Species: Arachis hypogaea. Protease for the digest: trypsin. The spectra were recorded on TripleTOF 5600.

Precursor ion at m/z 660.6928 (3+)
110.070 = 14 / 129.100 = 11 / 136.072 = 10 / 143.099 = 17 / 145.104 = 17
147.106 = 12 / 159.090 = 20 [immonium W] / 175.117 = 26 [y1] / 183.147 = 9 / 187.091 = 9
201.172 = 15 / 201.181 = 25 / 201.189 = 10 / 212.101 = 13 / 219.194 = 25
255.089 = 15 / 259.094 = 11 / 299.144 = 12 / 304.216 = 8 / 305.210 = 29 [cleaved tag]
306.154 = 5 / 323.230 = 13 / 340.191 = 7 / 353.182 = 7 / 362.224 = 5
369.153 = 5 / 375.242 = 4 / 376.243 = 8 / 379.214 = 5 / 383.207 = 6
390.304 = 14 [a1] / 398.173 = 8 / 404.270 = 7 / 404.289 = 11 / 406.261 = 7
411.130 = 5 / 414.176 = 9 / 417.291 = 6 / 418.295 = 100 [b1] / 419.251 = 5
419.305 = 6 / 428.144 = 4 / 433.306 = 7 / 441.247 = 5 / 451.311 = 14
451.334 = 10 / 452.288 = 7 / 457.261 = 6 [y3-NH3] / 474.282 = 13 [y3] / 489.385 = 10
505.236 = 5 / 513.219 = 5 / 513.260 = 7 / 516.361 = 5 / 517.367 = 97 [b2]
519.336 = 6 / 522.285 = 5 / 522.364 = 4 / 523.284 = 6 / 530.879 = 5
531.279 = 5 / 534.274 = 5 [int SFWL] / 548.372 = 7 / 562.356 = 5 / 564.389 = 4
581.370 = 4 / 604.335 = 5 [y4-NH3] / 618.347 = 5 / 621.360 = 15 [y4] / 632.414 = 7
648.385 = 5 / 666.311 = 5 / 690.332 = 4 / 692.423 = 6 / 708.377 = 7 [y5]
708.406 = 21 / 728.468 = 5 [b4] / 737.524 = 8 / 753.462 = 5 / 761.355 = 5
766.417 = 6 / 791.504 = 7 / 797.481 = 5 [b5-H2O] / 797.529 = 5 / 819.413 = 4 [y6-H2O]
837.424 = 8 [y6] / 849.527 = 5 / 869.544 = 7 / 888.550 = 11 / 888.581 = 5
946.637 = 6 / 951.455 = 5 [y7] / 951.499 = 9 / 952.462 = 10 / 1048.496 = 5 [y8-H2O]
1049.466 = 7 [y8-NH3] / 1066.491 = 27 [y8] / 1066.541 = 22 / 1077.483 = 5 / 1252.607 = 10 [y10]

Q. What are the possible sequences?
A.
1. [iTRAQ8plex]-LVPNSVDNESFWLR | 99%

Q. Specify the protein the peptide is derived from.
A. BSD domain-containing protein (Ahy_A06g026566, A0A445CKW8), residues 218 to 231; it is shared, with other genes numbering 1.